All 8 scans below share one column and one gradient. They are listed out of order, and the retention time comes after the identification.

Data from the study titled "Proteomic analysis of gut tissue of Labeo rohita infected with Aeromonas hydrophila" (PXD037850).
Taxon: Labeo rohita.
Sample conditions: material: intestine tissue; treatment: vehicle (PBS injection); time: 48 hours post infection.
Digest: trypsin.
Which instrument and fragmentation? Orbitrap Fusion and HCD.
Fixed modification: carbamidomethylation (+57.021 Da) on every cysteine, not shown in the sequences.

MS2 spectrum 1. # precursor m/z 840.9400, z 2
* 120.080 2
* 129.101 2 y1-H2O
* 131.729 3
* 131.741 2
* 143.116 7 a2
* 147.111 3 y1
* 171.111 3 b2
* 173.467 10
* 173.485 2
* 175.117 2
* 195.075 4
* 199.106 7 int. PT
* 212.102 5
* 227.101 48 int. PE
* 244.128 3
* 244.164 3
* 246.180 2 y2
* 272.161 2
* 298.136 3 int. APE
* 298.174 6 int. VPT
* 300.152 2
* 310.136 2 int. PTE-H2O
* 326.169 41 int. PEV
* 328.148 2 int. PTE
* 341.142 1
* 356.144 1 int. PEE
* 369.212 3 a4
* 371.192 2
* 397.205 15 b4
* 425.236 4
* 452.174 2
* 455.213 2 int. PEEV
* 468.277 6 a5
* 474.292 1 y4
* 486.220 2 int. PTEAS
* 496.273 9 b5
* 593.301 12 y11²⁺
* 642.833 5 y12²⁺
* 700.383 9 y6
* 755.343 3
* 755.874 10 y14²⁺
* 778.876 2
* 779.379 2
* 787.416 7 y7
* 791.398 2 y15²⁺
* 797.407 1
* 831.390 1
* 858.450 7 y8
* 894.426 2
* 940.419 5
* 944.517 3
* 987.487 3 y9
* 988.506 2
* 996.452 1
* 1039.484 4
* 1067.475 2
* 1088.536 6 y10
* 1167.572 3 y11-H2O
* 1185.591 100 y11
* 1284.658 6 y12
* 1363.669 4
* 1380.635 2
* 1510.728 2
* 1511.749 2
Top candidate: VAPEVPTEASPEEVVK (high, 99%)
Eluted at 56.5 min

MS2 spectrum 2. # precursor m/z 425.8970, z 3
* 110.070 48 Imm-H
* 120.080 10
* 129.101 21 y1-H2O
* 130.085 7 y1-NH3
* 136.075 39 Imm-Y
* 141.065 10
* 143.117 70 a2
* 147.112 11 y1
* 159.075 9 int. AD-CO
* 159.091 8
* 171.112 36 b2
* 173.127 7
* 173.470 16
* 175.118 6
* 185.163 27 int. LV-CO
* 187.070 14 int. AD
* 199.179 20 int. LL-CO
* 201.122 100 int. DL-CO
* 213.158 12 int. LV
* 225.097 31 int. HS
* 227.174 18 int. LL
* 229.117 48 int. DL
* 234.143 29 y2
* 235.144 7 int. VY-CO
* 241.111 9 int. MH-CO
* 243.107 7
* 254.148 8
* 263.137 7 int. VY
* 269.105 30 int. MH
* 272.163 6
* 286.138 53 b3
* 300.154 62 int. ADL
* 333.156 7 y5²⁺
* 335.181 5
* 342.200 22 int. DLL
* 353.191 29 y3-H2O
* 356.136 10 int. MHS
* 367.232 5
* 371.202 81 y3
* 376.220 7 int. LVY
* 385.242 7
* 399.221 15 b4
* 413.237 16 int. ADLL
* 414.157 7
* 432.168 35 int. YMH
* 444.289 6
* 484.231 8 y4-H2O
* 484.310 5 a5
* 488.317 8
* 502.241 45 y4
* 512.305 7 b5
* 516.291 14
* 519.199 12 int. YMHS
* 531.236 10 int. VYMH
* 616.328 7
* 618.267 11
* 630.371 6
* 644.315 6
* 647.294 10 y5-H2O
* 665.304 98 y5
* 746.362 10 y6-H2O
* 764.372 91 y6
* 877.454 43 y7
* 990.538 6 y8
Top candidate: VADLLVYMHSK (high, 99%)
Eluted at 59.4 min

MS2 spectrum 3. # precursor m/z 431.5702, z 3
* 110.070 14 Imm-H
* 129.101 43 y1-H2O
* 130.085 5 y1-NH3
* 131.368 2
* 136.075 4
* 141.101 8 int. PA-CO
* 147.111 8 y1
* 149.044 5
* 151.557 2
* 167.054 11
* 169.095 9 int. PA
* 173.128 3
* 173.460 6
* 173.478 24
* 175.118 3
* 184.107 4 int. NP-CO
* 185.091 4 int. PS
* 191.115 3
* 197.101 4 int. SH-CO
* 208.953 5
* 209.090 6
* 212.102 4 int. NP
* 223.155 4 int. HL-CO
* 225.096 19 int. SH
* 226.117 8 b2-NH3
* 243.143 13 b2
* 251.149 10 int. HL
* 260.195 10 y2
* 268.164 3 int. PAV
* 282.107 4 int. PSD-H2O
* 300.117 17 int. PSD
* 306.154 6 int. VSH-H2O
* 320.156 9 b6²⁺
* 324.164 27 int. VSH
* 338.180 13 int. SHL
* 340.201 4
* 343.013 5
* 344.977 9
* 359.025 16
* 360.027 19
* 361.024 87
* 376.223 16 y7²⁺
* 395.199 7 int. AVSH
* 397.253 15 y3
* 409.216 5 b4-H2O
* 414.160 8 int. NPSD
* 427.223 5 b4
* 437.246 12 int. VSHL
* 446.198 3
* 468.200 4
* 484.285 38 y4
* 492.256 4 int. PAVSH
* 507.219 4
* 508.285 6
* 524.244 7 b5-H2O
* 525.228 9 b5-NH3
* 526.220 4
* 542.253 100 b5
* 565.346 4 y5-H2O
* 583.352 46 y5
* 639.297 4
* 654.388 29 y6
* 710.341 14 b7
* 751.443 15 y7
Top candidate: KNPSDPAVSHLK (high, 99%)
Eluted at 18.8 min

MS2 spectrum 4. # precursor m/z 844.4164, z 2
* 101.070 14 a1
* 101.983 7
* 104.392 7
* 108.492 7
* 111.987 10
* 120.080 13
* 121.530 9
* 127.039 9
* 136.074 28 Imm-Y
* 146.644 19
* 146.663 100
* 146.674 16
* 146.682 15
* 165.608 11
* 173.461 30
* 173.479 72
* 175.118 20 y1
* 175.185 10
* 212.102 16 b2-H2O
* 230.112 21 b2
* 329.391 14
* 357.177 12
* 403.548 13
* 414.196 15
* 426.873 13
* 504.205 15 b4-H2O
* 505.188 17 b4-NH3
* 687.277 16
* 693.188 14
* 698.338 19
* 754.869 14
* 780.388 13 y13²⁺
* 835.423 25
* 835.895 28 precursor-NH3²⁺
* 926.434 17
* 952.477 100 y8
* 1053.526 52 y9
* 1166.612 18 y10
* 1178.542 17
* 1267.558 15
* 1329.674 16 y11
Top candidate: QTEYITPEIEHTAR (high, 99%)
Eluted at 44.6 min

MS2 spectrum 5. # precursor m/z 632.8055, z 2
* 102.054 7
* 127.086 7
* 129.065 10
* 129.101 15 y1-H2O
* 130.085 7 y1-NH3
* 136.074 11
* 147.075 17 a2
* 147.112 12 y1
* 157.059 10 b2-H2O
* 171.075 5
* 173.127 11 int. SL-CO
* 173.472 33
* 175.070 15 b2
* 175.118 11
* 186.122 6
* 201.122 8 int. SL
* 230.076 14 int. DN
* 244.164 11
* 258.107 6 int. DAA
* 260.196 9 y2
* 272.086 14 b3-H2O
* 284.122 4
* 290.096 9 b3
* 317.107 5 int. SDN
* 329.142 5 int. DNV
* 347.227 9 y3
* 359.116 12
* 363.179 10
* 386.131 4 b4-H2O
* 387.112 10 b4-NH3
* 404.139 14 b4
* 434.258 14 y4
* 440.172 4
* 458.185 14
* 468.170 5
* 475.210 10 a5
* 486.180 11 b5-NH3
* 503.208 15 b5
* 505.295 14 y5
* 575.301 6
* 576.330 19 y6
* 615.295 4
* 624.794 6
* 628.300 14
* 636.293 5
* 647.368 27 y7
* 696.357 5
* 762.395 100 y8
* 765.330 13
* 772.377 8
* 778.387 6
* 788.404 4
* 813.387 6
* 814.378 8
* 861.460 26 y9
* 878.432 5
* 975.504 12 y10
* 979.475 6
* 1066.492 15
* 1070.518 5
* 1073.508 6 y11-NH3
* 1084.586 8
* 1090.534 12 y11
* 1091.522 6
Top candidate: SSDNVDAAASSLK (high, 99%)
Eluted at 37.9 min

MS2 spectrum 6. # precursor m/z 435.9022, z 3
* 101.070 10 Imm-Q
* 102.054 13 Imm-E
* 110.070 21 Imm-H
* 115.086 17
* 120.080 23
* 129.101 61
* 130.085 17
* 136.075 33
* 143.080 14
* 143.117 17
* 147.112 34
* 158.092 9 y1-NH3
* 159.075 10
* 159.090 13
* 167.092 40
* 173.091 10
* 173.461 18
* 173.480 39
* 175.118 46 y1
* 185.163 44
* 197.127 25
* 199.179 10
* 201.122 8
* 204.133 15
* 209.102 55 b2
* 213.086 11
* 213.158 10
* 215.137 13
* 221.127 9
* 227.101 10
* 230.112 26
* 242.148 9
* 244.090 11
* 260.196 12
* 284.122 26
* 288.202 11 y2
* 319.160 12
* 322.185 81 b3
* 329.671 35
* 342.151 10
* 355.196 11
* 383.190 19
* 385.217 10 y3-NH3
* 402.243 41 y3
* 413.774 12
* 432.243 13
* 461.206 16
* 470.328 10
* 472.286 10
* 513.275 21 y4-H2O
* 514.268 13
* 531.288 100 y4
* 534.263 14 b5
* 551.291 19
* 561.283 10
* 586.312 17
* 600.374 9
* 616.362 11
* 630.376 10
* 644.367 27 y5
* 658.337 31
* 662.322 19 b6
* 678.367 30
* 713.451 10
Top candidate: AHLPDQLENIR (high, 99%)
Eluted at 47.1 min

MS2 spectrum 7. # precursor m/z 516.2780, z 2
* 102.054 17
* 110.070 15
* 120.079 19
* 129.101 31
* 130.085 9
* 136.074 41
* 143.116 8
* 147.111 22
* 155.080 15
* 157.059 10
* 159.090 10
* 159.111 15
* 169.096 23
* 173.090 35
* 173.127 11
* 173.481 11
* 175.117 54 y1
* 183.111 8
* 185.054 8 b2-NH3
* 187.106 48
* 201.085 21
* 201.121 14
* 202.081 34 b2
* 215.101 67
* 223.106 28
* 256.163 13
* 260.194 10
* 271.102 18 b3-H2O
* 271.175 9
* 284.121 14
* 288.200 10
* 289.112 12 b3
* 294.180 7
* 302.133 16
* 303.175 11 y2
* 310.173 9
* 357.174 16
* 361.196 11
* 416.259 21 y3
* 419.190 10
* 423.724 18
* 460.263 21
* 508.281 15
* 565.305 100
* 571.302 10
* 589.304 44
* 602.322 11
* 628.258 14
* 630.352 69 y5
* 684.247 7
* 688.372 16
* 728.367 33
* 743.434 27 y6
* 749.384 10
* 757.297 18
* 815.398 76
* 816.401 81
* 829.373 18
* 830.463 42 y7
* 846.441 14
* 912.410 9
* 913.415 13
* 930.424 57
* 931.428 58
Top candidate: SNSLDVLQR (high, 99%)
Looks chimeric with: VDSYGGYLR/2 at m/z 515.25, with b2 215.101, y2 288.200, b3 302.133, y4 508.281, y5 565.305, y6 728.367, y7 815.398, y8 930.424
Eluted at 47.5 min

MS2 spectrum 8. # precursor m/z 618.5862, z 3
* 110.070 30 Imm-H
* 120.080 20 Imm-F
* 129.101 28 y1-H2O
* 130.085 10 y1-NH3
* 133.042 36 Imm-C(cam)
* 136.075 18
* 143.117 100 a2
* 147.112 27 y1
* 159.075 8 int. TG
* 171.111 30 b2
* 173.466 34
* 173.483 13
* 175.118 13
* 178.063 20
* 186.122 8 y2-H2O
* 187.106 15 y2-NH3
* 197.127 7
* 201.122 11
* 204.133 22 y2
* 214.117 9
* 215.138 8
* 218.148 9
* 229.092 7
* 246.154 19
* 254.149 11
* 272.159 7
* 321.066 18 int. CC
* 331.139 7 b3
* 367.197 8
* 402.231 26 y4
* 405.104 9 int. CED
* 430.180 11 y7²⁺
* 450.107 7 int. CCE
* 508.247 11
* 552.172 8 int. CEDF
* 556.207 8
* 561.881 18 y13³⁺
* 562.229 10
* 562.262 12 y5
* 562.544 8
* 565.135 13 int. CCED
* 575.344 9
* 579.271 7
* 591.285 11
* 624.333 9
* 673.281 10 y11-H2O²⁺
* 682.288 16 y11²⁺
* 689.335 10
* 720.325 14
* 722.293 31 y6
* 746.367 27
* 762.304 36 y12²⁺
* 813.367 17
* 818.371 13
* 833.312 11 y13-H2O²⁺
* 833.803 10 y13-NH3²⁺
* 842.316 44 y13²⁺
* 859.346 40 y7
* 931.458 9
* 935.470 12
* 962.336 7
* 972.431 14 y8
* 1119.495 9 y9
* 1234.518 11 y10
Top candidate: AVCCEDFIHCCPTGK (high, 99%)
Eluted at 46.0 min